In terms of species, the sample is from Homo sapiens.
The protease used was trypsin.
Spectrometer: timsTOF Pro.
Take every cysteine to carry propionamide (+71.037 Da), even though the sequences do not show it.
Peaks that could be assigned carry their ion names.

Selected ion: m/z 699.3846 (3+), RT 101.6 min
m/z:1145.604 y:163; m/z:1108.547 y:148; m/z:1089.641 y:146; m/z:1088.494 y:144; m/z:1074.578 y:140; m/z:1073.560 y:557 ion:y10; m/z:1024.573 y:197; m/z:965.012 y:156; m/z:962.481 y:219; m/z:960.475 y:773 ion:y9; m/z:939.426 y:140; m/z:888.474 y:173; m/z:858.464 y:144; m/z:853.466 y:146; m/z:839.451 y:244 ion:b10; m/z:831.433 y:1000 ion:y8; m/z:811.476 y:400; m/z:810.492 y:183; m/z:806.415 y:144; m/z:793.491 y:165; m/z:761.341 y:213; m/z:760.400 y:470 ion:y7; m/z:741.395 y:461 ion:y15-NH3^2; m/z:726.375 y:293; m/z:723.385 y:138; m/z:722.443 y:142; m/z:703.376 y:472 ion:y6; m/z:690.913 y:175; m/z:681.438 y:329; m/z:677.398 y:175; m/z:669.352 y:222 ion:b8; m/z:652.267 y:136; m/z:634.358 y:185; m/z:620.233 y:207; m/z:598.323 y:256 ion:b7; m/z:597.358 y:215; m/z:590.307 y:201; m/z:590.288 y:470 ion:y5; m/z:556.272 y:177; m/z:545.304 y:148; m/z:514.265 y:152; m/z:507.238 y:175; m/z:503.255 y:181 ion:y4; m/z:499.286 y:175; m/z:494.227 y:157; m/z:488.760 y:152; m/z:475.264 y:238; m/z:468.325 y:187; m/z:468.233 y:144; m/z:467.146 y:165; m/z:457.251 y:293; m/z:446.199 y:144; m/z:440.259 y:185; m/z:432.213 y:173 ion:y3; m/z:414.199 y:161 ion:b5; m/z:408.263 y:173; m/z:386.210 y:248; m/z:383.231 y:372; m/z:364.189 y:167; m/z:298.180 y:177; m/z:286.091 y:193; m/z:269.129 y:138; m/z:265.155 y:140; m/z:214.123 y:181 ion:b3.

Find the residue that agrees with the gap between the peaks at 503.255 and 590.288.
Delta = 87.033; match: serine (S) (residue mass 87.032).

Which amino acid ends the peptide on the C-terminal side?
Residue: arginine (R).

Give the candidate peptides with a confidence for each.
AAAEAALAAVLALEAGLSAEQR
P(correct): 0.99